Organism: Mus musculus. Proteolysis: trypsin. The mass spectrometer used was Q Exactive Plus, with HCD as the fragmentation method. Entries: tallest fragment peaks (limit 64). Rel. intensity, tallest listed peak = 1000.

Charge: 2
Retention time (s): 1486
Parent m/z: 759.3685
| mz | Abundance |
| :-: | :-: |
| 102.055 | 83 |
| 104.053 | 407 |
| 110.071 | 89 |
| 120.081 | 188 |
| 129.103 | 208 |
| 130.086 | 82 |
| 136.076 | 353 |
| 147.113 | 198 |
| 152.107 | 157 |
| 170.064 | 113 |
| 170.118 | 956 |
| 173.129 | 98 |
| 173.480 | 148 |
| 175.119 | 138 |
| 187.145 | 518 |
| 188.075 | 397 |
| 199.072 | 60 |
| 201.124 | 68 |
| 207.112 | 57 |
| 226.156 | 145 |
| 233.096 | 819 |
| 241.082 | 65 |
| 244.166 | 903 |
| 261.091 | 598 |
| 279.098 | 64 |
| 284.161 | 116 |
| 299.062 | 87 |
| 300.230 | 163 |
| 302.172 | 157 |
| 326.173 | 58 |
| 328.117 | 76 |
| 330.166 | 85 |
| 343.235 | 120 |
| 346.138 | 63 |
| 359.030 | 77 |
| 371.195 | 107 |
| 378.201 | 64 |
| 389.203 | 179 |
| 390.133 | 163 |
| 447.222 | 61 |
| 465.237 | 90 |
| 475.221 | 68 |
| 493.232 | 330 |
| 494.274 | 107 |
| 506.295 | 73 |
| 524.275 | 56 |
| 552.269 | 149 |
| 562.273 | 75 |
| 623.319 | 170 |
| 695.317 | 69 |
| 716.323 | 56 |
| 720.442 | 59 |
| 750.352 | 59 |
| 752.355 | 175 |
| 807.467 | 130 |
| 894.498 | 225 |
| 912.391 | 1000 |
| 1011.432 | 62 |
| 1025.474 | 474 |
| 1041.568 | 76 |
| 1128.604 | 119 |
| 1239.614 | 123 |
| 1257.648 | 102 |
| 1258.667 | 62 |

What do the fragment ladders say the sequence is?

The 2+ precursor ion, m/z 759.3685, has neutral mass 1516.722 Da.

Reading from the C-terminal end, the y series starts at water plus a proton (19.018):
y1 147.113: +128.095 = K
y2 244.166: +97.053 = P
y3 343.235: +99.069 = V
y4 506.295: +163.060 = Y
y ion 720.442: +214.147 = possibly L/I + T
y ion 807.467: +87.025 = S
y ion 894.498: +87.031 = S
y ion 1041.568: +147.070 = F
y ion 1128.604: +87.036 = S
y ion 1257.648: +129.044 = E
Beyond the last y ion, up to the whole peptide (MH+): 260.08 = possibly E + M

b ions read from the N-terminal end; the starting point is a proton (1.007):
b2 261.091: +260.084 = possibly E + M
b3 390.133: +129.042 = E

Partial sequence: {260.084}ESFSS{214.147}YVPK.

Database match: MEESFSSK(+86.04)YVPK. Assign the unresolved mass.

260.084 = ME (calculated 260.083)
214.147 = K(+86.04) (calculated 214.132)
Whole peptide: calculated 1516.712 Da, measured 1516.722.

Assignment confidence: 90%
Fragment matches: 102.055 imm. E | 104.053 imm. M | 120.081 imm. F | 129.103 y1-H2O | 130.086 y1-NH3 | 136.076 imm. Y | 147.113 y1 | 226.156 y2-H2O | 233.096 a2 | 244.166 y2 | 261.091 b2 | 343.235 y3 | 371.195 internal-SSK(+86.04)-H2O | 389.203 internal-SSK(+86.04) | 390.133 b3 | 447.222 internal-SK(+86.04)Y-H2O | 465.237 internal-SK(+86.04)Y | 506.295 y4 | 552.269 internal-SSK(+86.04)Y | 720.442 y5 | 750.352 prec-H2O^2 | 807.467 y6 | 894.498 y7 | 1041.568 y8 | 1128.604 y9 | 1239.614 y10-H2O | 1257.648 y10